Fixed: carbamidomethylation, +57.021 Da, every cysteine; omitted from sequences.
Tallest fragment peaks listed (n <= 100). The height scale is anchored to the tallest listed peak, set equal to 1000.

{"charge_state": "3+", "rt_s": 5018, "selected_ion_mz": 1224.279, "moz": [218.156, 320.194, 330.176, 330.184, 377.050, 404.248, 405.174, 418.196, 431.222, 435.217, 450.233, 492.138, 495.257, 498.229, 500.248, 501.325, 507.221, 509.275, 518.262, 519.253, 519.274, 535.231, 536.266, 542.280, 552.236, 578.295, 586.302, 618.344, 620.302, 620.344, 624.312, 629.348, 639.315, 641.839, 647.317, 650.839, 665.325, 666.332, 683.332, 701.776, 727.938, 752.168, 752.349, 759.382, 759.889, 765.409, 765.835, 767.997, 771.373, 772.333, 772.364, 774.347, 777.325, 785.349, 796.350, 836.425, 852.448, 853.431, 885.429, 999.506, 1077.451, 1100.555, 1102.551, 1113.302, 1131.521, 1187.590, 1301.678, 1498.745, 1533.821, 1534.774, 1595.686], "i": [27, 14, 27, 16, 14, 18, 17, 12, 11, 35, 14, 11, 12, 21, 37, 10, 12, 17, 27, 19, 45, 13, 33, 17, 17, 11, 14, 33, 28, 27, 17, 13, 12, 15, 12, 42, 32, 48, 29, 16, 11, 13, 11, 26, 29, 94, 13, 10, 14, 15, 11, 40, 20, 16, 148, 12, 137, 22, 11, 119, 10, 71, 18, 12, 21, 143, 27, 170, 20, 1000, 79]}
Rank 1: LIPVWEASDLPFPSHYQRFSISTFSFVDSVAK (very likely, 90%)
Calculated mass: 3669.8508 Da; Cleavages seen: 10 of 31; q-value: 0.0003; Protein match: Zona pellucida sperm-binding protein 4 (ZP4, Q9BH11); Protein's organism: Bos taurus; Measured neutral mass: 3669.815 Da; Order not fixed by the main ion series: L1-R18, F19-S20, S29-K32
Fragment assignments: 404.248 y4, 519.274 y5, 618.344 y6, 641.839 y12-H2O++, 650.839 y12++, 759.382 y14-NH3++, 759.889 y14-NH3++ isotope, 765.409 y7, 836.425 b15-H2O++, 852.448 y8, 999.506 y9, 1100.555 y10, 1187.590 y11, 1534.774 y14

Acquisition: The biological source of the sample is Bos taurus. The study compares the proteome of bovine embryos developed in vivo (recovered from superovulated, inseminated donors) with embryos produced in vitro, to assess the maternal contribution to early development. Pools of 4 grade-1 embryos at five stages (4-6 cell, 8-12 cell, morula, compact morula, blastocyst) were analysed by label-free quantitative nanoLC-MS/MS, with 3-4 pools per origin and stage. Sample details: material: pool of 4 embryos; time: 8-12 cell stage. Protein cleavage by trypsin. Acquisition instrument: timsTOF.